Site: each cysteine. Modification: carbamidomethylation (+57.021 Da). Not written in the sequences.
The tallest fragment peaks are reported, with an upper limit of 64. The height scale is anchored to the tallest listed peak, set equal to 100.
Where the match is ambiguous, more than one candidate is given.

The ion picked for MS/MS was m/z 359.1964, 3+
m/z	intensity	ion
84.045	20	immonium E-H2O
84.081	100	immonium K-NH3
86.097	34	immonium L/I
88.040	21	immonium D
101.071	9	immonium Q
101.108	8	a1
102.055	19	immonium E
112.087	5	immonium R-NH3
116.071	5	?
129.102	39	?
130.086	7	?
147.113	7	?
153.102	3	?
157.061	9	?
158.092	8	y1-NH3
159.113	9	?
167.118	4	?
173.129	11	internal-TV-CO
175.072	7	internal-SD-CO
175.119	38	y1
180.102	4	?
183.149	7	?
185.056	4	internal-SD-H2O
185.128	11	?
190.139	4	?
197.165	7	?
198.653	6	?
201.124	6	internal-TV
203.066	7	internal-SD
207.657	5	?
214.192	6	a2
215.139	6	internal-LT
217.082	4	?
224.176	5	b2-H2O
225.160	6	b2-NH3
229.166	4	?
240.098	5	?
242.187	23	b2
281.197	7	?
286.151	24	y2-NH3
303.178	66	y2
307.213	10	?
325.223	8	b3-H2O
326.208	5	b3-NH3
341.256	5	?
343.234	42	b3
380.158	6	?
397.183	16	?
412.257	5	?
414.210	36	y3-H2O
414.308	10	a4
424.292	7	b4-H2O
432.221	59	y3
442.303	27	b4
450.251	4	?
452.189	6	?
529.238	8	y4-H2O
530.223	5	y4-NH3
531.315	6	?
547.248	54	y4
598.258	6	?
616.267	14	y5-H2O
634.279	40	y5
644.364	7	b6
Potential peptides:
#1 KLTVSDEQR - 99%
Modifications: none | Mass error: +0.4 ppm | Share of listed intensity explained: 78% | Bonds covered: 7 of 8 | Measured neutral mass: 1074.567 Da

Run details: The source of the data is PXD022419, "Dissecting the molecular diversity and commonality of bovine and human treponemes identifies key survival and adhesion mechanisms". Sample conditions: organism: Treponema phagedenis; material: cell pellet. Cleavage enzyme: trypsin. The instrument was Q Exactive.